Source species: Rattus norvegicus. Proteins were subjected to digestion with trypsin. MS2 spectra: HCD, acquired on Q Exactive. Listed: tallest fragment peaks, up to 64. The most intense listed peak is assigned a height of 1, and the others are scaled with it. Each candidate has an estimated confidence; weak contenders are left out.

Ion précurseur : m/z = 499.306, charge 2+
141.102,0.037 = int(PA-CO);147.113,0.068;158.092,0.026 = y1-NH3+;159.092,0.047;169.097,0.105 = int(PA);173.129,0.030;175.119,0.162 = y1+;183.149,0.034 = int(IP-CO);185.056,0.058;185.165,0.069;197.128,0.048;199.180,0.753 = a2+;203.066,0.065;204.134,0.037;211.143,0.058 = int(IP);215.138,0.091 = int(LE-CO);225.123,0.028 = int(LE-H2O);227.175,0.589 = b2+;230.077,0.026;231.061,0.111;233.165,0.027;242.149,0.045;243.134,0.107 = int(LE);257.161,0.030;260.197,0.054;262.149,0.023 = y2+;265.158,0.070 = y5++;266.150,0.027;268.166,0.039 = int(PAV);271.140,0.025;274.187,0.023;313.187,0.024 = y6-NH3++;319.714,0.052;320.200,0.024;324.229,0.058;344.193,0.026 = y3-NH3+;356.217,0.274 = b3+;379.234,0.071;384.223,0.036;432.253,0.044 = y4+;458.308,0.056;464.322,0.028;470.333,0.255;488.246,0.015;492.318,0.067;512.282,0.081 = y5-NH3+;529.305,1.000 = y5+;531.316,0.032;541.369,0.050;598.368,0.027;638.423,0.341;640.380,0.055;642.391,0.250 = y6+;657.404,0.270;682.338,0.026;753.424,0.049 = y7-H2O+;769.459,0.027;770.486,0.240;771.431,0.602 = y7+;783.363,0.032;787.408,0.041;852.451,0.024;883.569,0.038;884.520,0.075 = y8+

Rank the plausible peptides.
LLEIPAVSR
Confidence: 99%

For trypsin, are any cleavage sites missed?
No, none.

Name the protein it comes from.
Zinc finger and BTB domain-containing protein 7A (Zbtb7a, Q9QZ48), residues 113 to 121.

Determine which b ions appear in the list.
b2 and b3.